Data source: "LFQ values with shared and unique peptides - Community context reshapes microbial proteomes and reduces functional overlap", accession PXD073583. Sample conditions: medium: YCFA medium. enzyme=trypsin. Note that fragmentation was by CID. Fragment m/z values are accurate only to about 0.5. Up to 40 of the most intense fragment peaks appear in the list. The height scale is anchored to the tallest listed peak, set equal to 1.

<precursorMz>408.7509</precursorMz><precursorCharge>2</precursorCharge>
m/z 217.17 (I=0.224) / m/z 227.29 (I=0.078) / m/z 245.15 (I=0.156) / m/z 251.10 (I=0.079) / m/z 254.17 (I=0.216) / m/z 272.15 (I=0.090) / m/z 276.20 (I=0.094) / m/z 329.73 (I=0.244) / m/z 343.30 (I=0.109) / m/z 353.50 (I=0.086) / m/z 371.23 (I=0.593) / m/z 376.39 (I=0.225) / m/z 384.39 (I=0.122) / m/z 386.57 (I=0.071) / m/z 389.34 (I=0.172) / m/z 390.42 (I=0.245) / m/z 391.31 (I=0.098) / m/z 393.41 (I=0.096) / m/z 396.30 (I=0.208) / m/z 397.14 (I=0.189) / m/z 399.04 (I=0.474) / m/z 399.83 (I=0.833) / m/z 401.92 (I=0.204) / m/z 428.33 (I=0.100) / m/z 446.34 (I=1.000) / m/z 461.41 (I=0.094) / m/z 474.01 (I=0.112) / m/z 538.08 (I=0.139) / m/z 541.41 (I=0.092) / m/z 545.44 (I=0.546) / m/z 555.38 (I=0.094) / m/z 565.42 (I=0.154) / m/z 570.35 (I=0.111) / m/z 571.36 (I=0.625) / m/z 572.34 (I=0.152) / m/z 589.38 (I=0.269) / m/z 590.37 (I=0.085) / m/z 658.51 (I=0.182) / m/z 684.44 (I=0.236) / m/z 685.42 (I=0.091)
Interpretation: GTIVGITR
Confidence in the match: strong
PTMs: none
Calculated monoisotopic mass: 815.4865 Da
Precursor mass error: +0.9 ppm
Intensity explained: 44%
Cleavages seen: 5 of 7
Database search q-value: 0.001
Stretches of unproven order: G1-T2, T7-R8
Fragment annotation:
276.20: y2
389.34: y3
446.34: y4
545.44: y5
658.51: y6
272.15: b3
371.23: b4
428.33: b5
541.41: b6
254.17: b3-H2O
399.83: p-H2O++